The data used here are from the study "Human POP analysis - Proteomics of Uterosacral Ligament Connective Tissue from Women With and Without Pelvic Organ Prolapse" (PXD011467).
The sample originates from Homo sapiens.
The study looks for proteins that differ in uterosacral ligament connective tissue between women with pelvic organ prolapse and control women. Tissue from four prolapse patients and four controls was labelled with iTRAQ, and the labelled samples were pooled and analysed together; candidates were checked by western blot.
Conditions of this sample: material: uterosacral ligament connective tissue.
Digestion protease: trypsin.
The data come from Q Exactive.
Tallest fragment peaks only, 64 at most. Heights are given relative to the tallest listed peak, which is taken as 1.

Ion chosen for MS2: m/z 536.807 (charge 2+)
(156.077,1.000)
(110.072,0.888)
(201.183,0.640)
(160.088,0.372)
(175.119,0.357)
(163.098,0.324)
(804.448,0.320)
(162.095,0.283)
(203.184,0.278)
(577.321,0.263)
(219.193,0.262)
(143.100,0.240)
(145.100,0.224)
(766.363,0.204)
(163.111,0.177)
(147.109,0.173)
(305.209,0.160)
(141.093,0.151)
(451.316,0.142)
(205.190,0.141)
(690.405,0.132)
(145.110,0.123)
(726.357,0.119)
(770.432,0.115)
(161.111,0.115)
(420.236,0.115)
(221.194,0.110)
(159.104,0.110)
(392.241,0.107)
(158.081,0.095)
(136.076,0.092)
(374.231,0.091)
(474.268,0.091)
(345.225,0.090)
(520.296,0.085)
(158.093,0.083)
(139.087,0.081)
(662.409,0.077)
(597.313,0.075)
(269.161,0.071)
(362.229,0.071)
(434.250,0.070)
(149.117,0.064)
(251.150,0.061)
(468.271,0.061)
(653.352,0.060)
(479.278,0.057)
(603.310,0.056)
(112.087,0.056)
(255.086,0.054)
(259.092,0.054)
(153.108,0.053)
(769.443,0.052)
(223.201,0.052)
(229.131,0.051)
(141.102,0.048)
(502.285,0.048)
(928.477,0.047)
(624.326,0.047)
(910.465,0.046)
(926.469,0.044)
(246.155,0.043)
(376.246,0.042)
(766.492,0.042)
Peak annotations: 110.072 = immonium H, 156.077 = y1, 251.150 = y2-H2O, 269.161 = y2, 305.209 = intact tag, 392.241 = b1, 502.285 = b2-H2O, 520.296 = b2, 577.321 = b3, 662.409 = a4, 690.405 = b4, 804.448 = b5
Suggested sequence: [+304.2054]-SQGLNLH [99%]
Elemental formula: C39[13C]7H77N14[15N]O14
Calculated monoisotopic mass: 1071.5980 Da
Protein: Basement membrane-specific heparan sulfate proteoglycan core protein (HSPG2, P98160)
Order taken from the database: none